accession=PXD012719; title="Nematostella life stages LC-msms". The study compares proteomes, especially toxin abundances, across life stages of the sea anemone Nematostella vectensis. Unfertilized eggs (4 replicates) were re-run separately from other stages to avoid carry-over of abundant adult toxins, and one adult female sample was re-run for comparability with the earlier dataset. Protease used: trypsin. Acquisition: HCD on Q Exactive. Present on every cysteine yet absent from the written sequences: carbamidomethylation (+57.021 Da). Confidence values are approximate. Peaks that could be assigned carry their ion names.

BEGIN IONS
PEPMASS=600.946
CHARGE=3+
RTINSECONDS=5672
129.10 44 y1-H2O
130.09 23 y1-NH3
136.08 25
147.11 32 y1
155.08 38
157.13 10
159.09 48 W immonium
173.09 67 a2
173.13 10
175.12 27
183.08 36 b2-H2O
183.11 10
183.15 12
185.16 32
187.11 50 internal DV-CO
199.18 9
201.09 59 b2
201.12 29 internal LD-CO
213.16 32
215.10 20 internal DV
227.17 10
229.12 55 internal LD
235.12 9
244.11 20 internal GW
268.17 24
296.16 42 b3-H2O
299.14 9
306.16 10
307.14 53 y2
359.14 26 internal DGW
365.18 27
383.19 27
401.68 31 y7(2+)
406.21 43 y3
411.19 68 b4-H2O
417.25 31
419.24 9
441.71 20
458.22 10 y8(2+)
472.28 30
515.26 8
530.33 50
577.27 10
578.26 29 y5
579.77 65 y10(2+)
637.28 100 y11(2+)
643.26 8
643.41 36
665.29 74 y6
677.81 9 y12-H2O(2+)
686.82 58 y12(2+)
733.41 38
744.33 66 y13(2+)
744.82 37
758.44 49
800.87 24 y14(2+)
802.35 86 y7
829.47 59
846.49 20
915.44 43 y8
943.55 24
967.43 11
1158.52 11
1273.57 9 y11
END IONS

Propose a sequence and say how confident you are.
EALDVDGWLHSGDVCK
Posterior probability: 0.99

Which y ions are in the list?
y1, y2, y3, y5, y6, y7, y8, y10, y11, y12, y13 and y14.

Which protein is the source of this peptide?
long-chain-fatty-acid--CoA ligase (NEMVEDRAFT_v1g231022, A7SW65), residues 398 to 413.

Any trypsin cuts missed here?
No missed cleavages.

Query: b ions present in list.
b2.